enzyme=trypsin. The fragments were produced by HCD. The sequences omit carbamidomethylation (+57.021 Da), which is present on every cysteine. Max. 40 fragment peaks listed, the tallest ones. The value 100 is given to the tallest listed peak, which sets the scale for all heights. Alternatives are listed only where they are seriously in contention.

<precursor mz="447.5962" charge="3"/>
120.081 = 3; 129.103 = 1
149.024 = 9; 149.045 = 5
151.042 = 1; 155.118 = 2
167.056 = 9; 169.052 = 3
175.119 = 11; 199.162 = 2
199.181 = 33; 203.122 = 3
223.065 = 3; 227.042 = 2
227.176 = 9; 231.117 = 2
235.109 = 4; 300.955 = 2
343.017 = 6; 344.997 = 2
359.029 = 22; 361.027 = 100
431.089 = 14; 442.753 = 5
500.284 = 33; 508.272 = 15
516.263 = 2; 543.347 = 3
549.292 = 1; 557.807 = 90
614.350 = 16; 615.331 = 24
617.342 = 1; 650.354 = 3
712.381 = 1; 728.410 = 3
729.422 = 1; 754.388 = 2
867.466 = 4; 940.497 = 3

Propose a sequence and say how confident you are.
LIVMLRDPVER [99%]

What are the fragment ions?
{"557.807": "y9++", "500.284": "y4", "199.181": "a2", "614.350": "y10++", "508.272": "y8++", "175.119": "y1", "227.176": "b2", "442.753": "y7++", "867.466": "y7-NH3", "203.122": "VM-CO internal", "516.263": "MLRD internal", "231.117": "VM internal", "754.388": "y6-NH3", "549.292": "y9-NH3++"}

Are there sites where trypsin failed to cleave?
The sequence shows 1: after R6.

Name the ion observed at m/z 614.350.
The signal at m/z 614.350 corresponds to y10++, namely the last 10 residues (IVMLRDPVER), charge 2+.